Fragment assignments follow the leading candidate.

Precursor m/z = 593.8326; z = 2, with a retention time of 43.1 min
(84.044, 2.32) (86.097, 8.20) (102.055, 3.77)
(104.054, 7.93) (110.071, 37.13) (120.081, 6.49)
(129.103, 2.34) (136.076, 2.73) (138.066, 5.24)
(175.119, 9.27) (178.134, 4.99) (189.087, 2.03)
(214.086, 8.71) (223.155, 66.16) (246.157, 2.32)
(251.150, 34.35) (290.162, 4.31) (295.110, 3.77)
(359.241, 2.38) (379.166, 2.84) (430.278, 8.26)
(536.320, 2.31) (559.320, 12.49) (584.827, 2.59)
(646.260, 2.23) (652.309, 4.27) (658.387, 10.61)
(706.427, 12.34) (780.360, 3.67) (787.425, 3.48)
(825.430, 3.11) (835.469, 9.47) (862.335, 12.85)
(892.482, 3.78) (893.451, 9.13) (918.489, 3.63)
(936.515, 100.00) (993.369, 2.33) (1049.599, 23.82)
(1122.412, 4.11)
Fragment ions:
84.044  E-H2O immonium
86.097  L/I immonium
102.055  E immonium
110.071  H immonium
120.081  F immonium
175.119  y(1)
223.155  a(2)
251.150  b(2)
536.320  y(4)
584.827  precursor-H2O++
706.427  y(6)
835.469  y(7)
936.515  y(8)
1049.599  y(9)
Top hit: HITEGIFTIR 99%
Mass error: +0.0 ppm
Explained intensity: 70%
Bonds covered: 6 of 9
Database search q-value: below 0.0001
Protein: Signal recognition particle 54 kDa protein (SMACR_05070, A0A8S8ZRL2)
Organism: Sordaria macrospora

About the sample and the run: The origin of the sample is Sordaria macrospora. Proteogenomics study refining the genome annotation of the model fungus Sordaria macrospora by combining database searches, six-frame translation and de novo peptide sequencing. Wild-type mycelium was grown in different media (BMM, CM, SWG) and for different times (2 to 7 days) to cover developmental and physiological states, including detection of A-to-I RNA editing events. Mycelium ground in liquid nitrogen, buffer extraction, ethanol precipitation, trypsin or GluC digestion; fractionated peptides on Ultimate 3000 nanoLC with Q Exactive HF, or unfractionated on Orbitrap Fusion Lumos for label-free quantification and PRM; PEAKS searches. Conditions of this sample: strain: R19027 (wild type); genotype: wild type; genome: PRJNA391581; material: mycelium; time: 7 days; medium: BMM liquid medium; method: trypsin digestion, pH 8. Digest: trypsin.